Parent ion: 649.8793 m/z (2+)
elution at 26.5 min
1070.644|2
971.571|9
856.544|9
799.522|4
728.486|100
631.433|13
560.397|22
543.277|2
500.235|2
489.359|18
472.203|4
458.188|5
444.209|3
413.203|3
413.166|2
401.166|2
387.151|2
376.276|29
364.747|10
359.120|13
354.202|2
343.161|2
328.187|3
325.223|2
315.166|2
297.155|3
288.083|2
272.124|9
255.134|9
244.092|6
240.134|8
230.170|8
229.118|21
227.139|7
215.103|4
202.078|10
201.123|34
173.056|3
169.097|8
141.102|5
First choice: DIVDGAPAAIK[+229.1629] [very strong, 99%]
Modifications: a TMT 6/10/11-plex tag on K11
Calculated monoisotopic mass: 1297.7445 Da
Error: -0.3 ppm
Protein: Large ribosomal subunit protein bL12 (rplL, A0A411DIF4)
Residues: 87-97
Matched peaks: 376.276: y1; 489.359: y2; 560.397: y3; 631.433: y4; 728.486: y5; 364.747: y5++; 799.522: y6; 856.544: y7; 971.571: y8; 1070.644: y9; 229.118: b2; 328.187: b3; 500.235: b5; 201.123: a2; 141.102: internal AP-CO; 169.097: internal AP; 173.056: internal DG; 215.103: internal VD; 240.134: internal APA; 244.092: internal DGA; 272.124: internal VDG; 297.155: internal GAPA; 343.161: internal VDGA; 230.170: whole tag

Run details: The sample was prepared from Chryseobacterium sp. P567. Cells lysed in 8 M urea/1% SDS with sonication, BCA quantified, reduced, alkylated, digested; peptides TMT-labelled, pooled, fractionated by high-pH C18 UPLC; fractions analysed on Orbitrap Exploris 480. Sample conditions: strain: WX1; material: cells; time: 24 h; medium: doxycycline degradation medium. For digestion, trypsin was used. MS instrument: Orbitrap Exploris 480 | fragmentation: HCD.